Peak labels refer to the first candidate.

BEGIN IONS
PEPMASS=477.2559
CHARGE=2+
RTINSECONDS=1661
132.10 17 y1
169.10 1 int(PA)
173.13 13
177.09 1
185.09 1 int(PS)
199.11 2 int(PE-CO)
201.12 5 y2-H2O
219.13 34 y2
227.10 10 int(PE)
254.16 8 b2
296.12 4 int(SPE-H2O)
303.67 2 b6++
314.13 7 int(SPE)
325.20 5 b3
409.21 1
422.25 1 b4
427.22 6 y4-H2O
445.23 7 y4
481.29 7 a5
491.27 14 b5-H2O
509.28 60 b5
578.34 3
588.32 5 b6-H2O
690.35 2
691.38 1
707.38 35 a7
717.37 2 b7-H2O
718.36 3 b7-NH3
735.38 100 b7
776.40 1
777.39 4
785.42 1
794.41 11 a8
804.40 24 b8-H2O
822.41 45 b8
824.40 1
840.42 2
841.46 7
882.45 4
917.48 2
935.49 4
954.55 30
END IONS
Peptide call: RPAPSPESI [99%]
Mods: none
Error: -0.6 ppm
Matched intensity: 84%
Bond coverage: 7 of 8
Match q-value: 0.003
Protein: ATP-dependent RNA helicase DDX54 (DDX54, Q8TDD1)
Protein's organism: Homo sapiens
Residues the ladder does not order: R1-P2

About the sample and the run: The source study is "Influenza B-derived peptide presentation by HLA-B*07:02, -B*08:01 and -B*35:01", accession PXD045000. The sample material stems from Homo sapiens. Recorded for this sample: strain: C1R.B*07:02; material: B-lymphoblastoid cells; genotype: transfected with HLA-B*07:02; treatment: uninfected; extract: HLA class I peptides immunopurified with W6/32 antibody; fraction: pool 9. No protease was used to prepare these peptides. Spectra from Q Exactive.